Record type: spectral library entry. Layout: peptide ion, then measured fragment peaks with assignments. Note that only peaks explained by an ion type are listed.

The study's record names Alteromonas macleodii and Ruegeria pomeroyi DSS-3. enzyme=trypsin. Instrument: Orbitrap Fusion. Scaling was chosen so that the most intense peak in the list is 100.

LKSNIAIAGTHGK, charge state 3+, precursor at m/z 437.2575
(204.134; 16) [y2+]
(242.187; 9) [b2+]
(256.165; 11) [AIA internal]
(285.653; 10) [y6++]
(296.135; 10) [GTH internal]
(315.166; 22) [SNI internal]
(323.182; 7) [y3-H2O+]
(341.191; 40) [y3+]
(367.172; 15) [AGTH internal]
(386.203; 17) [SNIA internal]
(426.237; 8) [b4-NH3+]
(442.240; 9) [y4+]
(443.262; 21) [b4+]
(481.252; 10) [y5-H2O+]
(499.262; 52) [y5+]
(528.351; 7) [a5+]
(539.322; 6) [b5-NH3+]
(552.289; 12) [y6-H2O+]
(556.348; 27) [b5+]
(570.299; 100) [y6+]
(610.360; 7) [b6-NH3+]
(627.382; 38) [b6+]
(665.372; 6) [y7-H2O+]
(683.383; 49) [y7+]
(754.421; 19) [y8+]
Est. probability: 99%